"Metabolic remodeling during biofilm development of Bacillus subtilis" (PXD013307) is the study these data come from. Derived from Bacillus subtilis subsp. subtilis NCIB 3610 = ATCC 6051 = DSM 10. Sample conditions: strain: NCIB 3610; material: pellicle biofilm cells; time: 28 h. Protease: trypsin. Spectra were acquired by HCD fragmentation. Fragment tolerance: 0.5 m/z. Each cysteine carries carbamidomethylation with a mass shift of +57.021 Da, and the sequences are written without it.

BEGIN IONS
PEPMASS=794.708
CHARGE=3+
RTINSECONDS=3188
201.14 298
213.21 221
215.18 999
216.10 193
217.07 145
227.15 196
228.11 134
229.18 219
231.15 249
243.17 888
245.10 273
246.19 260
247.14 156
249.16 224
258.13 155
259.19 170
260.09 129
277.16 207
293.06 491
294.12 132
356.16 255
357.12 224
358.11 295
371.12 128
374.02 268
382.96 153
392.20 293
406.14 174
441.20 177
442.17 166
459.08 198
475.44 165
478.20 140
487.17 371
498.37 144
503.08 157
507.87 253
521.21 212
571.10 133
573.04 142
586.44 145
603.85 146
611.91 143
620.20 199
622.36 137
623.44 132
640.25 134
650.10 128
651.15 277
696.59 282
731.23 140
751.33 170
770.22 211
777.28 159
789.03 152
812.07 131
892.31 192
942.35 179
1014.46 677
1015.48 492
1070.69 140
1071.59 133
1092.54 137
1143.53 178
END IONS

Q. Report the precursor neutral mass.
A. Result 2381.102 Da; calc: (m/z − 1.00728) × 3.

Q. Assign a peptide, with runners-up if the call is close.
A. IEEDLYEVFTEPEHFEEVK
Confidence in the match: confident, 99%

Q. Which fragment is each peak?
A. 215.18 -> a2, 243.17 -> b2, 1014.46 -> y8, 1015.48 -> y8 iso1, 487.17 -> b4, 696.59 -> y11 2+, 246.19 -> y2, 507.87 -> y8 2+, 620.20 -> b10 2+, 892.31 -> b7 or y14 2+, 1143.53 -> y9, 1070.69 -> y17 2+